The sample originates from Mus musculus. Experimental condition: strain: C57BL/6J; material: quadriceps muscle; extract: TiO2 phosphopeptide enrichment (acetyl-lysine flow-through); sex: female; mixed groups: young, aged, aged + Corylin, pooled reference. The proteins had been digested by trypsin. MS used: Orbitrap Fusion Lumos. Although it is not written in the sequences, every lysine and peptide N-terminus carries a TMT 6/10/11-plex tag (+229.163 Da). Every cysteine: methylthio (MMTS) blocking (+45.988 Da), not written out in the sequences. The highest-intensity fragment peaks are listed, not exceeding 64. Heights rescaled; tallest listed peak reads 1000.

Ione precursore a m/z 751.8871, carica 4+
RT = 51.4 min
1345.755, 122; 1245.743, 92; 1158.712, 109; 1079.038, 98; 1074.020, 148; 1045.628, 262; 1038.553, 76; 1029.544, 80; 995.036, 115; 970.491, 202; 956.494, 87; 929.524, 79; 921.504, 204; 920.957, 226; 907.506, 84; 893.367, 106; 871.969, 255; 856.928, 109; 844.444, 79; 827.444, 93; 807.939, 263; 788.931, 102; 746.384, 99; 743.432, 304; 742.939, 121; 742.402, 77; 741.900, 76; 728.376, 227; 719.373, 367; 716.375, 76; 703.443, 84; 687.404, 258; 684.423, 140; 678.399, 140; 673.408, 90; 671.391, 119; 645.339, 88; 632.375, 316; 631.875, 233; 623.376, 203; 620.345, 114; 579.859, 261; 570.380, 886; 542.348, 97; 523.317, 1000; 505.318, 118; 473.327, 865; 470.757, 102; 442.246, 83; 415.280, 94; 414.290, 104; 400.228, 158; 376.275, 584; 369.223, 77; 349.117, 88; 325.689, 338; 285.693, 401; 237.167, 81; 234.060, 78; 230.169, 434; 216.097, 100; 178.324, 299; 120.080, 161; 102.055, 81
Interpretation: TEGGATVT[Phospho]VKDDQVFSM[Oxidation]NPPK
Conf.: likely
Competing matches: TEGGAT[Phospho]VTVKDDQVFSM[Oxidation]NPPK [unlikely]
Same sequence; the site is what is uncertain.
Protein: Myosin-4 (Myh4, Q5SX39) | Location: 64-84 | Organism: Mus musculus
Fragment annotation, taking the likeliest candidate:
| m/z | ion |
|---|---|
| 102.055 | E immonium |
| 120.080 | F immonium |
| 230.169 | whole tag |
| 237.167 | y2²⁺ |
| 285.693 | y3²⁺ |
| 349.117 | int. SM[Oxidation]N |
| 376.275 | y1 |
| 442.246 | b2-H2O |
| 473.327 | y2 |
| 570.380 | y3 |
| 645.339 | b5 |
| 684.423 | y4 |
| 716.375 | int. KDDQ |
| 728.376 | b6-H2O |
| 741.900 | b10²⁺ |
| 742.402 | b10²⁺+i |
| 746.384 | b6 |
| 807.939 | b12-H3PO4²⁺ |
| 827.444 | b7-H2O |
| 856.928 | b12²⁺ |
| 871.969 | b13-H3PO4²⁺ |
| 920.957 | b13²⁺ |
| 921.504 | b14-H3PO4²⁺ |
| 970.491 | b14²⁺ |
| 995.036 | b15-H3PO4²⁺ |
| 1038.553 | b16-H3PO4²⁺ |